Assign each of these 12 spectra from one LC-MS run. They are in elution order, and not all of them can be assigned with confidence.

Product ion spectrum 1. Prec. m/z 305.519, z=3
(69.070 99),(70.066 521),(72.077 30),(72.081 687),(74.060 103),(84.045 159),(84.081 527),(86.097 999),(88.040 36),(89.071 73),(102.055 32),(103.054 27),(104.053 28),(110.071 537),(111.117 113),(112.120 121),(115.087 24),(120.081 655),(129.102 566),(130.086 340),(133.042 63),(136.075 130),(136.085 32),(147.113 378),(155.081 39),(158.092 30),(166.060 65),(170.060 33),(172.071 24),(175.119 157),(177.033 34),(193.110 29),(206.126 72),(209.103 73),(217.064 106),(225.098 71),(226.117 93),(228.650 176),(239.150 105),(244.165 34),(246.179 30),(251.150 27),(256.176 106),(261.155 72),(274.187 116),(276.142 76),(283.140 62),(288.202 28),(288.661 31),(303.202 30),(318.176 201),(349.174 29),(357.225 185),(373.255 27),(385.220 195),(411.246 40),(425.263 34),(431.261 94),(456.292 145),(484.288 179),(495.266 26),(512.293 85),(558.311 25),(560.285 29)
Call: VREVLGNK (prob. 90%)
Modified residues: none | Share of listed intensity explained: 62% | Bond coverage: 6 of 7 | Organism: Mytilus edulis | Neutral mass: 913.535 Da
Assignments:
(69.070 99) "none",(70.066 521) "none",(72.077 30) "none",(72.081 687) "imm V",(74.060 103) "y1 2+",(84.045 159) "imm E-H2O",(84.081 527) "imm K-NH3",(86.097 999) "imm L/I",(88.040 36) "none",(89.071 73) "none",(102.055 32) "imm E",(103.054 27) "none",(104.053 28) "none",(110.071 537) "none",(111.117 113) "none",(112.120 121) "none",(115.087 24) "none",(120.081 655) "b2-NH3 2+",(129.102 566) "y1-H2O",(130.086 340) "y1-NH3",(133.042 63) "none",(136.075 130) "none",(136.085 32) "none",(147.113 378) "y1",(155.081 39) "none",(158.092 30) "none",(166.060 65) "none",(170.060 33) "none",(172.071 24) "internal-GN",(175.119 157) "none",(177.033 34) "none",(193.110 29) "b3 2+",(206.126 72) "none",(209.103 73) "none",(217.064 106) "none",(225.098 71) "none",(226.117 93) "none",(228.650 176) "none",(239.150 105) "b2-NH3",(244.165 34) "none",(246.179 30) "none",(251.150 27) "none",(256.176 106) "b2",(261.155 72) "y2",(274.187 116) "none",(276.142 76) "none",(283.140 62) "none",(288.202 28) "none",(288.661 31) "none",(303.202 30) "none",(318.176 201) "y3",(349.174 29) "none",(357.225 185) "a3",(373.255 27) "none",(385.220 195) "b3",(411.246 40) "none",(425.263 34) "none",(431.261 94) "y4",(456.292 145) "a4",(484.288 179) "b4",(495.266 26) "none",(512.293 85) "none",(558.311 25) "none",(560.285 29) "none"

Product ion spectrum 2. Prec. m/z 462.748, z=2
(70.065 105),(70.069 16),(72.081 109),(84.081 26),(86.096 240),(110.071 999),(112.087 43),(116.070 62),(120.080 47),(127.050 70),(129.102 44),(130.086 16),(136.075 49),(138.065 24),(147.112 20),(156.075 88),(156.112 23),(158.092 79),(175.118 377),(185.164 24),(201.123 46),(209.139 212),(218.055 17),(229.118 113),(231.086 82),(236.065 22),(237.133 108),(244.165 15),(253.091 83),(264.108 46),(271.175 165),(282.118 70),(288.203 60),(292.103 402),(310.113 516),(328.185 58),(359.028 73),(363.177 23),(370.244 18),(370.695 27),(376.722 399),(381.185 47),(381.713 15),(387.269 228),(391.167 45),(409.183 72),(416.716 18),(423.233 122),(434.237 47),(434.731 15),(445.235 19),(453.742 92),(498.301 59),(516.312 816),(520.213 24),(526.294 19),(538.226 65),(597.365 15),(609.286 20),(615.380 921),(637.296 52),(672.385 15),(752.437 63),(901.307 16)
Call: FFNEVLR (prob. 55%); else something unlisted (prob. 45%)
Neutral mass: 923.481 Da
Assignments:
(70.065 105) "none",(70.069 16) "none",(72.081 109) "imm V",(84.081 26) "none",(86.096 240) "imm L/I",(110.071 999) "none",(112.087 43) "imm R-NH3",(116.070 62) "none",(120.080 47) "imm F",(127.050 70) "none",(129.102 44) "none",(130.086 16) "none",(136.075 49) "none",(138.065 24) "none",(147.112 20) "none",(156.075 88) "none",(156.112 23) "none",(158.092 79) "y1-NH3",(175.118 377) "y1",(185.164 24) "none",(201.123 46) "none",(209.139 212) "none",(218.055 17) "none",(229.118 113) "none",(231.086 82) "none",(236.065 22) "none",(237.133 108) "none",(244.165 15) "none",(253.091 83) "none",(264.108 46) "none",(271.175 165) "y2-NH3",(282.118 70) "none",(288.203 60) "y2",(292.103 402) "none",(310.113 516) "none",(328.185 58) "none",(359.028 73) "none",(363.177 23) "none",(370.244 18) "y3-NH3",(370.695 27) "none",(376.722 399) "none",(381.185 47) "none",(381.713 15) "none",(387.269 228) "y3",(391.167 45) "none",(409.183 72) "b3",(416.716 18) "none",(423.233 122) "none",(434.237 47) "none",(434.731 15) "none",(445.235 19) "none",(453.742 92) "precursor-H2O 2+",(498.301 59) "y4-H2O",(516.312 816) "y4",(520.213 24) "b4-H2O",(526.294 19) "none",(538.226 65) "b4",(597.365 15) "none",(609.286 20) "none",(615.380 921) "none",(637.296 52) "b5",(672.385 15) "none",(752.437 63) "none",(901.307 16) "none"

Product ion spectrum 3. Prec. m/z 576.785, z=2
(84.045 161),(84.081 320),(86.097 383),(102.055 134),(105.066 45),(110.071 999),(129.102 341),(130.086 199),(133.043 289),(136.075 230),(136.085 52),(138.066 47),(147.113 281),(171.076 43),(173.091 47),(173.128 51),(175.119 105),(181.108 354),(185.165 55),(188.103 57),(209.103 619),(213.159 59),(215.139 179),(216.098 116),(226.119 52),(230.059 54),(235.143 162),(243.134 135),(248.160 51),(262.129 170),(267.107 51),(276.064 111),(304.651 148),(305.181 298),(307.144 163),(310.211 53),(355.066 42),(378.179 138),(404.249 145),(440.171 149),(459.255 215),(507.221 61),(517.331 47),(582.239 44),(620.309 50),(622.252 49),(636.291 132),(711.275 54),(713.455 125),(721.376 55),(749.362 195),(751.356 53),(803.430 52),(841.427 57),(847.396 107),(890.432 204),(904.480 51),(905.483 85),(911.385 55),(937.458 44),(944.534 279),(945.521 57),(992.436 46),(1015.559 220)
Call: unassigned
Neutral mass: 1151.555 Da
A peptide near this m/z would explain some peaks: HAAC[+57.0215]PVLVGTK (2+), giving y1 at 147.11, b2 at 209.10, y2 at 248.16, y3 at 305.18, y4 at 404.25, b4 at 440.17, y5 at 517.33, b6 at 636.29, y7 at 713.46, y10 at 1015.56

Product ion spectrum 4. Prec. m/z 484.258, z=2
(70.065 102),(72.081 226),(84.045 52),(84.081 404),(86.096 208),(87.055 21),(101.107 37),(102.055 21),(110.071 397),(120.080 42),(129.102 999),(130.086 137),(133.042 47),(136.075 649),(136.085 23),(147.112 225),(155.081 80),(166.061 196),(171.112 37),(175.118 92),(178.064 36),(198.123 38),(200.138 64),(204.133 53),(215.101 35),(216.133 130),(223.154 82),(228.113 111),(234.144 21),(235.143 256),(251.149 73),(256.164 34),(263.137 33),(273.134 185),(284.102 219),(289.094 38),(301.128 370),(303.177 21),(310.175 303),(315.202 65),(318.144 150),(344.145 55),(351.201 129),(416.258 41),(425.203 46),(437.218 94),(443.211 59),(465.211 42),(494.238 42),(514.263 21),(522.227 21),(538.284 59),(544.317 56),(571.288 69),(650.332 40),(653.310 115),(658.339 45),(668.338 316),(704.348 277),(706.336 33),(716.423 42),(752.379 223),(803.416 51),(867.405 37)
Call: SKVDLYDK (prob. 70%); else SKVDLDYK (prob. 10%); else something unlisted (prob. 20%)
Two adjacent residues could be the other way round.
Neutral mass: 966.501 Da
Assignments (first sequence):
(70.065 102) "none",(72.081 226) "imm V",(84.045 52) "none",(84.081 404) "imm K-NH3",(86.096 208) "imm L/I",(87.055 21) "none",(101.107 37) "imm K",(102.055 21) "none",(110.071 397) "none",(120.080 42) "none",(129.102 999) "y1-H2O",(130.086 137) "y1-NH3",(133.042 47) "none",(136.075 649) "imm Y",(136.085 23) "none",(147.112 225) "y1",(155.081 80) "none",(166.061 196) "none",(171.112 37) "none",(175.118 92) "none",(178.064 36) "none",(198.123 38) "b2-H2O",(200.138 64) "none",(204.133 53) "none",(215.101 35) "none",(216.133 130) "b2",(223.154 82) "none",(228.113 111) "none",(234.144 21) "none",(235.143 256) "none",(251.149 73) "none",(256.164 34) "none",(263.137 33) "none",(273.134 185) "none",(284.102 219) "none",(289.094 38) "none",(301.128 370) "none",(303.177 21) "none",(310.175 303) "none",(315.202 65) "b3",(318.144 150) "none",(344.145 55) "none",(351.201 129) "none",(416.258 41) "none",(425.203 46) "y3",(437.218 94) "none",(443.211 59) "none",(465.211 42) "none",(494.238 42) "none",(514.263 21) "none",(522.227 21) "none",(538.284 59) "y4",(544.317 56) "none",(571.288 69) "none",(650.332 40) "none",(653.310 115) "y5",(658.339 45) "none",(668.338 316) "none",(704.348 277) "none",(706.336 33) "none",(716.423 42) "none",(752.379 223) "y6",(803.416 51) "none",(867.405 37) "none"

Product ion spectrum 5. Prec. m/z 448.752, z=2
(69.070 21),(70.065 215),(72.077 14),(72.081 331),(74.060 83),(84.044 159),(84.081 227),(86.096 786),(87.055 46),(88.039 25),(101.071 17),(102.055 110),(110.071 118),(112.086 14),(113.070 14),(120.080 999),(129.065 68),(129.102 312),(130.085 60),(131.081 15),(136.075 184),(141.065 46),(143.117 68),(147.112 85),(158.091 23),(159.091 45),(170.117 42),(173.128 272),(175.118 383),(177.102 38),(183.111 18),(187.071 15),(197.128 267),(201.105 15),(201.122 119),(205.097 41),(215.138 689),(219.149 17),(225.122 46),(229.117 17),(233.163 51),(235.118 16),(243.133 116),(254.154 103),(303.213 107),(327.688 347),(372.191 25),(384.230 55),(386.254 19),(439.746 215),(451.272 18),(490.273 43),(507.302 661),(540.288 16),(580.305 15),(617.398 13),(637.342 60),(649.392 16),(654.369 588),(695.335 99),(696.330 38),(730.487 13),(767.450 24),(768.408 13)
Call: ELFGFKR (prob. 75%); else something unlisted (prob. 25%)
Neutral mass: 895.489 Da
Assignments:
(69.070 21) "none",(70.065 215) "none",(72.077 14) "none",(72.081 331) "none",(74.060 83) "none",(84.044 159) "imm E-H2O",(84.081 227) "imm K-NH3",(86.096 786) "imm L/I",(87.055 46) "none",(88.039 25) "none",(101.071 17) "none",(102.055 110) "a1",(110.071 118) "none",(112.086 14) "imm R-NH3",(113.070 14) "none",(120.080 999) "imm F",(129.065 68) "none",(129.102 312) "none",(130.085 60) "none",(131.081 15) "none",(136.075 184) "none",(141.065 46) "none",(143.117 68) "none",(147.112 85) "none",(158.091 23) "y1-NH3",(159.091 45) "none",(170.117 42) "none",(173.128 272) "none",(175.118 383) "y1",(177.102 38) "internal-FG-CO",(183.111 18) "none",(187.071 15) "none",(197.128 267) "none",(201.105 15) "none",(201.122 119) "none",(205.097 41) "internal-FG",(215.138 689) "a2",(219.149 17) "none",(225.122 46) "b2-H2O",(229.117 17) "none",(233.163 51) "none",(235.118 16) "none",(243.133 116) "b2",(254.154 103) "y4 2+",(303.213 107) "y2",(327.688 347) "y5 2+",(372.191 25) "b3-H2O",(384.230 55) "y6 2+",(386.254 19) "none",(439.746 215) "precursor-H2O 2+",(451.272 18) "none",(490.273 43) "y4-NH3",(507.302 661) "y4",(540.288 16) "none",(580.305 15) "none",(617.398 13) "none",(637.342 60) "y5-NH3",(649.392 16) "none",(654.369 588) "y5",(695.335 99) "none",(696.330 38) "none",(730.487 13) "none",(767.450 24) "y6",(768.408 13) "none"

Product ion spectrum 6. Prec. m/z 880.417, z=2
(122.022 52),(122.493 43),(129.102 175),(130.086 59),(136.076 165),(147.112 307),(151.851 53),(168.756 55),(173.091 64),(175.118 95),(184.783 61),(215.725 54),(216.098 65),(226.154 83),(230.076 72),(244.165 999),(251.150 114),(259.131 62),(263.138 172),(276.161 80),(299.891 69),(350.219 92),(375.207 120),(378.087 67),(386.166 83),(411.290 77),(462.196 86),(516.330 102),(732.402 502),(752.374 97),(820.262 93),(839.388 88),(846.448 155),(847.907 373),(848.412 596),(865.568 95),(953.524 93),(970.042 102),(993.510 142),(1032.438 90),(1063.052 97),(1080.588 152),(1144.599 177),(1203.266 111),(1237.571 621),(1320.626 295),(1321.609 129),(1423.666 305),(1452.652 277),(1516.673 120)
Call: none found
Neutral mass: 1758.819 Da
A peptide near this m/z would explain some peaks: RVFITDNFEDM[+15.9949]MPK (2+), giving y1 at 147.11, y2 at 244.17, y3 at 375.21, b4 at 516.33, b6 at 732.40, b7 at 846.45, b8 at 993.51

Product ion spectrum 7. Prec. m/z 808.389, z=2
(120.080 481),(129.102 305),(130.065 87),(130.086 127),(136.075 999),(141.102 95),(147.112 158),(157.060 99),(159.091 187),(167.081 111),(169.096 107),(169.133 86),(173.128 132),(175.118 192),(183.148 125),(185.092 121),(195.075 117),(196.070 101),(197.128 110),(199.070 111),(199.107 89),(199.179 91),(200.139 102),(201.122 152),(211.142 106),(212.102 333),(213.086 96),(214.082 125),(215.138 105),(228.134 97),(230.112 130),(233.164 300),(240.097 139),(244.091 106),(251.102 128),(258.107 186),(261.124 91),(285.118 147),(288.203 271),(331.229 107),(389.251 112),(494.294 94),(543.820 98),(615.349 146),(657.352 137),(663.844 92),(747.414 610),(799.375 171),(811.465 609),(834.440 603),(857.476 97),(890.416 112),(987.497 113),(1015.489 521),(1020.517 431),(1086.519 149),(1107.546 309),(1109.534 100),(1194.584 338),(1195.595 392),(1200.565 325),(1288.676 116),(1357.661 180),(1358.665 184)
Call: unidentified
Neutral mass: 1614.763 Da

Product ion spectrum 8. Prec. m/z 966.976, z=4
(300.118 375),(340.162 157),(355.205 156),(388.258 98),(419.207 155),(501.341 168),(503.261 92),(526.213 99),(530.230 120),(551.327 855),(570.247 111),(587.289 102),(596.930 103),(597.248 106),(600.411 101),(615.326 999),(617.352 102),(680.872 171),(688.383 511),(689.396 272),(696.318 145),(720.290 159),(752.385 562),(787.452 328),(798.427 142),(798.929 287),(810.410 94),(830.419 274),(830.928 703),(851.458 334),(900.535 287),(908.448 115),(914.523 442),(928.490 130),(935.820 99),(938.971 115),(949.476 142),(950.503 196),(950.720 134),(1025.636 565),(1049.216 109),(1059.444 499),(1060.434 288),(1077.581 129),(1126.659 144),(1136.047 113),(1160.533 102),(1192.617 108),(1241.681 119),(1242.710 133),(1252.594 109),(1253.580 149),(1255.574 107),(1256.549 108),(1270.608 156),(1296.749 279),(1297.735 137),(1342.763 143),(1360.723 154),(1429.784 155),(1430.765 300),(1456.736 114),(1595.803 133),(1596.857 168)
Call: unidentified
Neutral mass: 3863.875 Da

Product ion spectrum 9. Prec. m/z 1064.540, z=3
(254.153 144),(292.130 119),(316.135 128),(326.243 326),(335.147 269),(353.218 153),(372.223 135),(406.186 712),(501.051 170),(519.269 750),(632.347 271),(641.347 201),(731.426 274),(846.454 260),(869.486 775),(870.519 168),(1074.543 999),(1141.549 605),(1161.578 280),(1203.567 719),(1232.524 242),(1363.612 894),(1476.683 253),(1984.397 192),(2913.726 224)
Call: unknown
Neutral mass: 3190.598 Da

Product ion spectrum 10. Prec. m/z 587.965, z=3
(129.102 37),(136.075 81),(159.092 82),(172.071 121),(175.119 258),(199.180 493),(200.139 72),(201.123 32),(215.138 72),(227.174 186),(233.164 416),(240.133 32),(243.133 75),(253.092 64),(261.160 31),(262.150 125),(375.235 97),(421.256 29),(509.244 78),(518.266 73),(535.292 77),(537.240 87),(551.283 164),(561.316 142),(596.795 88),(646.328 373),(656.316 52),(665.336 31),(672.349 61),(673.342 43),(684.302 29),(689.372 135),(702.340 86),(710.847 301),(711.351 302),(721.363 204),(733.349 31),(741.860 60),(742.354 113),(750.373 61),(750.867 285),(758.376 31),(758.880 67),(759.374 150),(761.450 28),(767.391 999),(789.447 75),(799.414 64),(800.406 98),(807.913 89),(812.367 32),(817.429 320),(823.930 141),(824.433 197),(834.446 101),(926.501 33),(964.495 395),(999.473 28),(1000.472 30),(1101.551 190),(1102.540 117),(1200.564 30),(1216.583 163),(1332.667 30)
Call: no peptide assigned
Neutral mass: 1760.873 Da

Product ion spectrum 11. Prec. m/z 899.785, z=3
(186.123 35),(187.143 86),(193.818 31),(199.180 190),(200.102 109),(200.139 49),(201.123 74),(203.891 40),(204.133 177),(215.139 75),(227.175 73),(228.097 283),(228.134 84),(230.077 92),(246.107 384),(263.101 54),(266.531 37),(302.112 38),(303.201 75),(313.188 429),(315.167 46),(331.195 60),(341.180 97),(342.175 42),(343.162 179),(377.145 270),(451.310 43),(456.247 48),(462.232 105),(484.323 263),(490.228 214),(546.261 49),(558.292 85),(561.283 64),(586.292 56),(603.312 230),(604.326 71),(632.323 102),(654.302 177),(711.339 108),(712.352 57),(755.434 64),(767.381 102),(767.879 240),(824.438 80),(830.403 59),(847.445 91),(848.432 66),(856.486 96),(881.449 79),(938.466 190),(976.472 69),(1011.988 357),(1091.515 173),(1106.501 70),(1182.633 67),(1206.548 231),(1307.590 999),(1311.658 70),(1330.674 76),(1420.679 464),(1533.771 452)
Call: none found
Neutral mass: 2696.333 Da

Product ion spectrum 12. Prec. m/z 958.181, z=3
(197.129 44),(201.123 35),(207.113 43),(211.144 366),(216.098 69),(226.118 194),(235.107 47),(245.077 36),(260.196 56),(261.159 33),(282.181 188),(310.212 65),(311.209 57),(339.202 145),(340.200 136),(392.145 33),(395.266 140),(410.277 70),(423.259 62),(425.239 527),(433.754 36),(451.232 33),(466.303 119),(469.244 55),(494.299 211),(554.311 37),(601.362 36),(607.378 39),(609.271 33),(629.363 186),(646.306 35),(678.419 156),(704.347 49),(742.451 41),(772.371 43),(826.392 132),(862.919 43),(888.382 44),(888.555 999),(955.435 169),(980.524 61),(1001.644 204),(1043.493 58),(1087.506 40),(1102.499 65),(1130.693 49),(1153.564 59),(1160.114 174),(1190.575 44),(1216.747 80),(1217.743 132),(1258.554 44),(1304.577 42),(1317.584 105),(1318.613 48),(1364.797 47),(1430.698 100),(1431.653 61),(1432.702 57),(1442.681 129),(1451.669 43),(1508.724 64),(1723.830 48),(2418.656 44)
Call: none found
Neutral mass: 2871.521 Da

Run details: The sample originates from Mytilus edulis. Sample details: material: digestive gland mitochondria; extract: phosphoprotein enrichment; treatment: normoxic control. Protease: trypsin. Instrument = Q Exactive.